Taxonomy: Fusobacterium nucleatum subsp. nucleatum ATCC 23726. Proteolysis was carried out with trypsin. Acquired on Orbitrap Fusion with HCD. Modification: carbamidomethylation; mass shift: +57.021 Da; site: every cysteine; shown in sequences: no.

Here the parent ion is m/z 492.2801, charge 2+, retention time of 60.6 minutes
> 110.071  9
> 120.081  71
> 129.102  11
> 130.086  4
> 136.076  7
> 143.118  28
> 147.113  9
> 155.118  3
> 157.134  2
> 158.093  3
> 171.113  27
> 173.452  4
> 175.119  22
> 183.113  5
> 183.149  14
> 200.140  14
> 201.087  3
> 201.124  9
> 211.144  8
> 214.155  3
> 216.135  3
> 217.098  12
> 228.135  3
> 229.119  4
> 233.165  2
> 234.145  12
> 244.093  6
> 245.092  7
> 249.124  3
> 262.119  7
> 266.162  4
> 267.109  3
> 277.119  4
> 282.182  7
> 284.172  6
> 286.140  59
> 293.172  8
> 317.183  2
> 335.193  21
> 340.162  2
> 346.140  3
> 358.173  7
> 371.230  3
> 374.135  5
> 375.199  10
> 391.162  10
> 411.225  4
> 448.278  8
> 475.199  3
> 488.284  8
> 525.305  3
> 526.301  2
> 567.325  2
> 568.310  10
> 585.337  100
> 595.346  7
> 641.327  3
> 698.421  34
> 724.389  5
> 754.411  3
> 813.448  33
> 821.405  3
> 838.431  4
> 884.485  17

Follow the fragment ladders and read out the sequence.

From precursor m/z 492.2801 and charge 2+, the neutral mass comes to 982.546 Da.

We read the y series from the C-terminus, starting from water plus a proton (19.018):
y1 175.119: +156.101 = R
y3 375.199: +200.080 = perhaps A + E (order unknown)
y4 488.284: +113.085 = L/I
y5 585.337: +97.053 = P
y6 698.421: +113.084 = L/I
y7 813.448: +115.027 = D
y8 884.485: +71.037 = A
Delta (MH+ - last y): 99.07 = V

Reading the b ions from the N-terminus, with a proton (1.007) as the start:
b2 171.113: +170.106 = perhaps A + V, or G + L/I (order unknown)
b3 286.140: +115.027 = D

The steps fix VADLPL[200.080 Da]R, where a mass stands for residues that they leave open. Read L as L or I.

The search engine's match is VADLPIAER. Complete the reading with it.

200.080 = AE (calculated 200.080)
Total: 982.545 Da calculated, 982.546 Da from the precursor.

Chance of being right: 99%
Assigned peaks:
a_2 143.12
y_1-NH3 158.09
b_2 171.11
y_1 175.12
int(LP-CO) 183.15
int(AE) 201.09
int(DL-CO) 201.12
int(LP) 211.14
int(DL) 229.12
int(PIA) 282.18
b_3 286.14
y_5²⁺ 293.17
y_3-NH3 358.17
y_3 375.20
int(PIAE) 411.23
y_4 488.28
y_5-H2O 567.33
y_5-NH3 568.31
y_5 585.34
y_6 698.42
y_7 813.45
y_8 884.49
Likely co-fragmented peptide: FNEFITSK (2+), giving y_1 147.11, y_2 234.15, b_2 262.12, y_3 335.19, b_3 391.16, y_4 448.28, y_5 595.35, y_6 724.39, y_7 838.43